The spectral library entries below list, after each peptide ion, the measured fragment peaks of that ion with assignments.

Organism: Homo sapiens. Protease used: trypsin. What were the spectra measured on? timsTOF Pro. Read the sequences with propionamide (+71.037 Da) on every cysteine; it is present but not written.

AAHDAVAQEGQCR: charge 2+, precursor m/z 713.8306
262.130 9 b_3-H2O
395.167 47 b_4
423.196 9 internal HDAV
466.207 82 b_5
466.242 13
494.236 21
527.239 7
534.247 36 y_4
535.779 11
537.277 18 a_6
556.802 7
565.277 47 b_6
633.787 14 y_11-H2O^2
634.274 17 y_11-NH3^2
636.314 14 b_7
642.792 77 y_11^2
663.287 31 y_5
678.814 11
696.313 20
697.812 12
704.824 17 parent-H2O^2
705.336 13
706.364 8
707.321 13
764.363 7 b_8
782.389 9
791.342 21 y_6
792.356 20
862.385 100 y_7
893.408 7 b_9
900.450 10
921.435 14
961.453 44 y_8
962.438 11
1032.486 28 y_9
1052.473 8
1084.463 9
1147.519 36 y_10
1154.495 11
1224.536 8
Chance of being right: 0.99

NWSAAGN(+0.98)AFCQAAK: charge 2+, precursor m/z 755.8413
213.091 16
216.108 16
273.136 57 a_2
301.131 37 b_2
388.154 31
416.146 16
424.168 17
425.153 22
441.188 29 b_4-H2O
491.265 21
491.732 15
530.237 24 b_5
531.174 27
531.191 15
532.178 28
661.804 21
662.281 15
683.635 15
700.852 16
708.412 66
724.054 26
725.869 21
738.359 42 y_6
744.378 15
746.874 17
747.336 18 parent-NH3^2
765.435 75
766.453 17
809.394 54 y_7
852.467 31
924.420 42 y_8
981.446 100 y_9
984.441 16
991.427 16
1018.507 33
1052.480 77 y_10
1054.489 49
1090.552 17
1123.520 68 y_11
1210.549 95 y_12
Chance of being right: 0.99

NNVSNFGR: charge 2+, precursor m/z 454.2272
229.096 6 b_2
249.164 5
253.096 5
266.117 5
294.108 5
311.136 4 b_3-NH3
361.850 5
362.182 15 y_3-NH3
379.208 16 y_3
416.229 6
416.727 6
464.220 5
473.738 15
476.228 7 y_4-NH3
493.255 18 y_4
510.271 4
533.754 9
542.270 13
546.241 5
546.304 4
562.273 6 y_5-H2O
563.261 6 y_5-NH3
580.284 100 y_5
598.343 5
598.811 5
642.318 6
649.344 3
662.323 4 y_6-NH3
678.313 5
679.354 45 y_6
685.377 7
689.339 7
723.382 5
776.375 4 y_7-NH3
786.353 8
790.370 4
793.394 11 y_7
803.378 13
814.423 5
929.442 7
Chance of being right: 0.99